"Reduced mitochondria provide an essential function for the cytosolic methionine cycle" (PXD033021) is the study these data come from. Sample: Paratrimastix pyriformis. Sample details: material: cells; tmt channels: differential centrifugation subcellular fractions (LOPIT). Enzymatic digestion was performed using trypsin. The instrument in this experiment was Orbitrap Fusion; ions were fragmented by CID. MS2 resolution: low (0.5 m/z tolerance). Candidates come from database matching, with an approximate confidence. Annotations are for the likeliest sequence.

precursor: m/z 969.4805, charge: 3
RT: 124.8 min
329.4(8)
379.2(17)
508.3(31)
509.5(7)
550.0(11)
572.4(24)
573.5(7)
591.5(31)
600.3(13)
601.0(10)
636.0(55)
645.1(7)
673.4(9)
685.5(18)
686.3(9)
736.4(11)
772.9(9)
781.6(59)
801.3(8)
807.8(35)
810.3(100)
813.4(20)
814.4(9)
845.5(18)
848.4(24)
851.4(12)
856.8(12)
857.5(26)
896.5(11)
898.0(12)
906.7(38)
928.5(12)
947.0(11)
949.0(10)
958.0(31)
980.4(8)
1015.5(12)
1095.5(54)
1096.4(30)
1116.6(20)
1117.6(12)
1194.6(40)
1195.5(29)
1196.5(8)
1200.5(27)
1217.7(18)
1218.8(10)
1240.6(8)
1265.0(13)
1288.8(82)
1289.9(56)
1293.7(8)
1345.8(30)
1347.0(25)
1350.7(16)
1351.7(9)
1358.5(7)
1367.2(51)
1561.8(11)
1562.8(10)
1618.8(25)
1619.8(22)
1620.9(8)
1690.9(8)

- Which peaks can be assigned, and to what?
  * 379.2 = y3
* 508.3 = y4
* 736.4 = y6
* 851.4 = y7
* 980.4 = y8
* 1095.5 = y9
* 1194.6 = y10
* 1293.7 = y11
* 1350.7 = y12
* 1561.8 = y14
* 781.6 = y14(2+)
* 1618.8 = y15
* 810.3 = y15(2+)
* 845.5 = y16(2+)
* 329.4 = b1
* 572.4 = b4
* 685.5 = b5
* 813.4 = b6
* 928.5 = b7
* 1015.5 = b8
* 1116.6 = b9
* 1288.8 = b11
* 645.1 = b11(2+)
* 1345.8 = b12
* 807.8 = b15(2+)
* 906.7 = b17(2+)
* 1200.5 = b22(2+)
* 1265.0 = b23(2+)
* 1217.7 = b10 or y23(2+)
* 509.5 = y4+i
* 573.5 = b4+i
* 686.3 = b5+i
* 814.4 = b6+i
* 1096.4 = y9+i
* 1117.6 = b9+i
* 1195.5 = y10+i
* 1347.0 = b12+i
* 1351.7 = y12+i
* 1562.8 = y14+i
* 1619.8 = y15+i

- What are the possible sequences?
  [TMT6plex]-VSGVLQDSTTAGPNGVVDEDDIEGFR
Reliability: 99%
Other contenders: none

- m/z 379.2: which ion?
  Ion: y3. m/z: 379.2. Corresponds to the last 3 residues (GFR), charge 1+.